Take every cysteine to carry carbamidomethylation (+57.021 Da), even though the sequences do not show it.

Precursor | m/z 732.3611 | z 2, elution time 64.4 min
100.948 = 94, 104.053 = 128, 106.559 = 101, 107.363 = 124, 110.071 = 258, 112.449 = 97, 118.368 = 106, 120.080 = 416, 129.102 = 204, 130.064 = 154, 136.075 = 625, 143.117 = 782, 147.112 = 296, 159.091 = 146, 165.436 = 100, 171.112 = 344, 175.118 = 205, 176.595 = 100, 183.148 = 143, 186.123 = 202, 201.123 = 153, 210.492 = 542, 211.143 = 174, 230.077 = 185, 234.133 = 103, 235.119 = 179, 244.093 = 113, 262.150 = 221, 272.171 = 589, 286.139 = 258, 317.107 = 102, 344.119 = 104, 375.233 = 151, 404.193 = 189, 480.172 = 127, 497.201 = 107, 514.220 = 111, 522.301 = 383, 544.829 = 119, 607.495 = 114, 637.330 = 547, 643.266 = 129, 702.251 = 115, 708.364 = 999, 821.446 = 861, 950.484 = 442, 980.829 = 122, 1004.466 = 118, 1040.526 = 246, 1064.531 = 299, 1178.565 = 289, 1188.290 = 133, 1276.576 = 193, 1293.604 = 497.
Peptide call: AVDNNELADFLSR, near certain, 99%
Modified residues: none
Precursor mass error: +1.7 ppm
Intensity explained: 57%
Bonds covered: 11 of 12
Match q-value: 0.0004
Precursor neutral mass: 1462.708 Da
Specificity: one end was not made by the enzyme
Order not fixed by the main ion series: A1-V2
Assigned peaks:
100.948 = 94 = unknown, 104.053 = 128 = unknown, 106.559 = 101 = unknown, 107.363 = 124 = unknown, 110.071 = 258 = unknown, 112.449 = 97 = unknown, 118.368 = 106 = unknown, 120.080 = 416 = immonium F, 129.102 = 204 = unknown, 130.064 = 154 = unknown, 136.075 = 625 = unknown, 143.117 = 782 = a2, 147.112 = 296 = unknown, 159.091 = 146 = unknown, 165.436 = 100 = unknown, 171.112 = 344 = b2, 175.118 = 205 = y1, 176.595 = 100 = unknown, 183.148 = 143 = unknown, 186.123 = 202 = unknown, 201.123 = 153 = internal LS, 210.492 = 542 = unknown, 211.143 = 174 = unknown, 230.077 = 185 = internal DN, 234.133 = 103 = unknown, 235.119 = 179 = unknown, 244.093 = 113 = internal NE, 262.150 = 221 = y2, 272.171 = 589 = unknown, 286.139 = 258 = b3, 317.107 = 102 = unknown, 344.119 = 104 = internal DNN, 375.233 = 151 = y3, 404.193 = 189 = unknown, 480.172 = 127 = unknown, 497.201 = 107 = b5-NH3, 514.220 = 111 = b5, 522.301 = 383 = y4, 544.829 = 119 = unknown, 607.495 = 114 = unknown, 637.330 = 547 = y5, 643.266 = 129 = b6, 702.251 = 115 = unknown, 708.364 = 999 = y6, 821.446 = 861 = y7, 950.484 = 442 = y8, 980.829 = 122 = unknown, 1004.466 = 118 = unknown, 1040.526 = 246 = unknown, 1064.531 = 299 = y9, 1178.565 = 289 = y10, 1188.290 = 133 = unknown, 1276.576 = 193 = y11-NH3, 1293.604 = 497 = y11.

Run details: The biological material was derived from Actinia fragacea. Experimental condition: material: nematocysts; extract: SDT buffer protein extract, trypsin digest. Cleavage enzyme: trypsin. The peptides were measured on Q Exactive HF.